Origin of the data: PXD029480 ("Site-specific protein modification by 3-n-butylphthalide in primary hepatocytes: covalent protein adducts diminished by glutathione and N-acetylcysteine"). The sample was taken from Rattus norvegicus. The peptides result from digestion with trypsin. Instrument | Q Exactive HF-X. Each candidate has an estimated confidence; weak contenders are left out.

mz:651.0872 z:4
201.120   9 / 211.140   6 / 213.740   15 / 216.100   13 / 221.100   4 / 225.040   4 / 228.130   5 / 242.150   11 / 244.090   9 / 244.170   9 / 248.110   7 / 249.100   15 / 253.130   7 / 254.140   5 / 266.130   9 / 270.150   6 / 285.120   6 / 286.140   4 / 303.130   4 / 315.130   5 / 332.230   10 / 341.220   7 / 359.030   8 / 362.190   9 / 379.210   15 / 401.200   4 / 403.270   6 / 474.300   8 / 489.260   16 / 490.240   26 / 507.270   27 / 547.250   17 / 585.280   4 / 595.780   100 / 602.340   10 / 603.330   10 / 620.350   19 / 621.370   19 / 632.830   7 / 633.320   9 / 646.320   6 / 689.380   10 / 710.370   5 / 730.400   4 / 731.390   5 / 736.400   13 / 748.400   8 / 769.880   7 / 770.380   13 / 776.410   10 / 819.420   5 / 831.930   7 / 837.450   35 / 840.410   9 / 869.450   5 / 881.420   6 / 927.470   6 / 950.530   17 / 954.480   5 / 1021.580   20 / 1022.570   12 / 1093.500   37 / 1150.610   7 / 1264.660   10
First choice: QHLQIQSSQSSLNEAITDFAAGKK (almost certain)
Mods: none
Calculated monoisotopic mass: 2600.3194 Da
Error: +0.1 ppm
Explained intensity: 54%
Bonds covered: 17 of 23
Protein: Glycine N-acyltransferase-like protein (Glyatl1, B1H250)
Protein positions: 99-122
Fragment ions: 332.23 [y3], 403.27 [y4], 474.30 [y5], 621.37 [y6], 736.40 [y7], 837.45 [y8], 950.53 [y9], 1021.58 [y10], 1150.61 [y11], 1264.66 [y12], 632.83 [y12(2+)], 689.38 [y13(2+)], 776.41 [y15(2+)], 927.47 [y18(2+)], 266.13 [b2], 379.21 [b3], 507.27 [b4], 254.14 [b4(2+)], 620.35 [b5], 748.40 [b6], 819.42 [y8-18], 831.93 [y16-17(2+)], 248.11 [b2-18], 249.10 [b2-17], 489.26 [b4-18], 490.24 [b4-17], 602.34 [b5-18], 603.33 [b5-17], 730.40 [b6-18], 731.39 [b6-17], 216.10 [QS internal], 242.15 [LQ internal], 285.12 [QSS-18 internal], 303.13 [QSS internal], 315.13 [NEA internal]